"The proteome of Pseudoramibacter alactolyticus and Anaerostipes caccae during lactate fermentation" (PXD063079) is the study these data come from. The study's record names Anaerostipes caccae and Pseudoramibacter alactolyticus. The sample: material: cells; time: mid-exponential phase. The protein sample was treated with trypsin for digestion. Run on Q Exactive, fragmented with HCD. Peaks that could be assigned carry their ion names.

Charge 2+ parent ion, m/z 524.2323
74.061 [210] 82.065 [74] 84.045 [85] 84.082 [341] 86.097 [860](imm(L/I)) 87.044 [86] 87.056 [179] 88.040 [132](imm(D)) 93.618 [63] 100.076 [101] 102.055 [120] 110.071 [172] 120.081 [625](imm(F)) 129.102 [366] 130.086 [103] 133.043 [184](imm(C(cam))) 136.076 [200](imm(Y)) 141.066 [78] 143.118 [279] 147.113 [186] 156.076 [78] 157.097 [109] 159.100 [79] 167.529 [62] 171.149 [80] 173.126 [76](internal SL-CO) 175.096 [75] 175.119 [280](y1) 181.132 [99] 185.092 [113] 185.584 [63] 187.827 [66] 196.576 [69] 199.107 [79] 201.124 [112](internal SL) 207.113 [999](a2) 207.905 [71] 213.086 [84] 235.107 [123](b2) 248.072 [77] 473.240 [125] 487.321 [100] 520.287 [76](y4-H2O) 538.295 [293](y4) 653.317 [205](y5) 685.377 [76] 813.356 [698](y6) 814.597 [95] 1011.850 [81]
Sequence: SFC(cam)DSLYR
Confidence: high
Modified residues: carbamidomethylation on C3
Chemical formula: C45H66N12O15S
Theoretical neutral mass: 1046.4491 Da
Error: +0.9 ppm
Intensity explained: 54%
Backbone bonds with an ion: 4 of 7
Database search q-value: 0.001
From protein: Uncharacterized protein (HMP0721_1224, E6MGU1)
Neutral mass: 1046.450 Da
Order not fixed by the main ion series: S1-F2, S5-Y7